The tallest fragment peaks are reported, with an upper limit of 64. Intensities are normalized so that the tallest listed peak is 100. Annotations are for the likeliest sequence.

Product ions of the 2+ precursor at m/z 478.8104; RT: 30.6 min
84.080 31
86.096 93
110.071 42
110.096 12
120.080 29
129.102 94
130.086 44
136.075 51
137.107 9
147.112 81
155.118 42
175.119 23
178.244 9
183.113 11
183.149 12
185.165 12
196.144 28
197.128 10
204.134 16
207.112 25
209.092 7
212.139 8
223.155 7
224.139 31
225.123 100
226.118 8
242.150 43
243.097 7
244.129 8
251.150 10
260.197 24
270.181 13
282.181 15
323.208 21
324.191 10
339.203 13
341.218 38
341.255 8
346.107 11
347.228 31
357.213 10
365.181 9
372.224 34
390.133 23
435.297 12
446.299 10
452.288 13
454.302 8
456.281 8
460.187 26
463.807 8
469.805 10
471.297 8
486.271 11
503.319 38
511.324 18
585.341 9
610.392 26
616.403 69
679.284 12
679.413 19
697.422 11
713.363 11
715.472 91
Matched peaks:
- 147.112: y1 +K
- 260.197: y2 +L
- 347.228: y3 +S
- 446.299: y4 +V
- 503.319: y5 +G
- 616.403: y6 +I
- 715.472: y7 +V
- 242.150: b2 +(+26.02)-SK
- 341.218: b3 +V
- 454.302: b4 +I
- 511.324: b5 +G
- 610.392: b6 +V
- 697.422: b7 +S
- 129.102: y1-H2O
- 130.086: y1-NH3
- 224.139: b2-H2O
- 225.123: b2-NH3
- 323.208: b3-H2O
- 324.191: b3-NH3
- 679.413: b7-H2O
- 469.805: p-H2O²⁺
- 226.118: GVS-H2O internal
- 244.129: GVS internal
- 270.181: VIG internal
- 341.255: KVI internal
- 357.213: IGVS internal
- 84.080: immonium K-NH3
- 86.096: immonium L/I
Assignment: (+26.02)-SKVIGVSLK (90%)
Modified residues: an acetaldehyde adduct on the N-terminus; Monoisotopic mass: 955.6066 Da; Error: -0.4 ppm; Cleavages seen: 7 of 8; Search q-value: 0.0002; Order not shown by the fragments: S1-K2

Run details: Species sampled: Prevotella intermedia ATCC 25611 = DSM 20706. Experimental condition: strain: ATCC 25611; medium: brain-heart infusion and tryptic soy broth with hemin, vitamin K and cysteine; time: 24 h growth. Digestion: trypsin. Instrument of acquisition: Orbitrap Fusion Lumos.